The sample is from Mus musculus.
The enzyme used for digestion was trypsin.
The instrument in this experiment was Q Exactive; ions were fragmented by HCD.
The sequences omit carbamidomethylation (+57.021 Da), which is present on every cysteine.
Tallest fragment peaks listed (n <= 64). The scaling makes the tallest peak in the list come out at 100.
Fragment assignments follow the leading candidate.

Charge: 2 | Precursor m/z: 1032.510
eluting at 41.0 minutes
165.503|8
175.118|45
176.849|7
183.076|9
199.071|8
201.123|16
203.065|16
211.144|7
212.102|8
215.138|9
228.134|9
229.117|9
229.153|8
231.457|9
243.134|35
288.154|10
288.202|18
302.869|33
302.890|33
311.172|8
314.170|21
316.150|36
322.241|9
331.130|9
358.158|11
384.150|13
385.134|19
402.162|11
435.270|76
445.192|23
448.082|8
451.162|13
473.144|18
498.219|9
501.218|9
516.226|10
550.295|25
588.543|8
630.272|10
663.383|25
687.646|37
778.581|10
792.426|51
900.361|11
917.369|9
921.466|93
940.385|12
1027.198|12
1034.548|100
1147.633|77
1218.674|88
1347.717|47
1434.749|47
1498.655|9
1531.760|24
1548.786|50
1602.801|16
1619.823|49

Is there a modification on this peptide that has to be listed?
Yes, specifically deamidation on Q12.

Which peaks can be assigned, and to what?
175.118 [y1], 288.202 [y2], 435.270 [y3], 550.295 [y4], 663.383 [y5], 792.426 [y6], 921.466 [y7], 1034.548 [y8], 1147.633 [y9], 1218.674 [y10], 1347.717 [y11], 1434.749 [y12], 1548.786 [y13], 1619.823 [y14], 203.065 [b2], 316.150 [b3], 445.192 [b4], 516.226 [b5], 630.272 [b6], 1531.760 [y13-NH3], 1602.801 [y14-NH3], 498.219 [b5-H2O], 900.361 [b9-NH3], 288.154 [a3], 201.123 [int DL-CO], 215.138 [int LE-CO], 229.117 [int DL], 243.134 [int LE], 314.170 [int LEA], 358.158 [int DLE], 402.162 [int EANS]

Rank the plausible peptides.
SDLEANSEALIQ[Deamidated]EIDFLR (99%)

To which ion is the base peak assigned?
mz=1034.548; ion=y8; description=the last 8 residues (IQEIDFLR), charge 1+

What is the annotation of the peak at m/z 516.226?
mz=516.226; ion=b5; description=the first 5 residues (SDLEA), charge 1+